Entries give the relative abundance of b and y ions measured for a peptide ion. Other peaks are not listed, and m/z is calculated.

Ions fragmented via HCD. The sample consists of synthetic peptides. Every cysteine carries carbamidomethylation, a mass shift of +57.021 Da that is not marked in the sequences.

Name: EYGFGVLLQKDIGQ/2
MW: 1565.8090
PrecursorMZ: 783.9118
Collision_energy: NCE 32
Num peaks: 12
147.076 52 y1
204.098 70 y2
293.113 14 b2
350.135 31 b3
560.304 91 y5
653.293 14 b6
688.362 56 y6
801.446 73 y7
914.531 100 y8
1013.599 9 y9
1070.620 43 y10
1250.642 36 b11

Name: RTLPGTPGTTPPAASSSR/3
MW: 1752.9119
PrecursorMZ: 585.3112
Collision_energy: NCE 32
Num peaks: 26
175.119 3 y1
258.156 2 b2
313.685 1 b6^2
338.175 21 y7^2
349.183 1 y3
371.240 3 b3
386.701 100 y8^2
390.722 2 b8^2
436.215 4 y4
437.225 3 y9^2
441.246 3 b9^2
491.769 1 b10^2
507.252 6 y5
525.314 2 b5
564.786 3 y12^2
578.289 8 y6
626.362 27 b6
675.342 48 y7
692.347 1 y15^2
772.395 64 y8
780.436 9 b8
873.442 5 y9
881.484 6 b9
974.490 1 y10
982.532 19 b10
1031.512 2 y11

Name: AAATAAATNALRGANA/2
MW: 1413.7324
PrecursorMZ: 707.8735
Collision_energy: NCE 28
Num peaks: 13
143.081 36 b2
214.119 39 b3
275.135 16 y3
315.166 54 b4
386.203 43 b5
457.241 21 b6
663.350 85 b15^2
672.379 25 y7
958.506 88 y10
1029.544 100 y11
1100.581 58 y12
1201.628 17 y13
1272.666 8 y14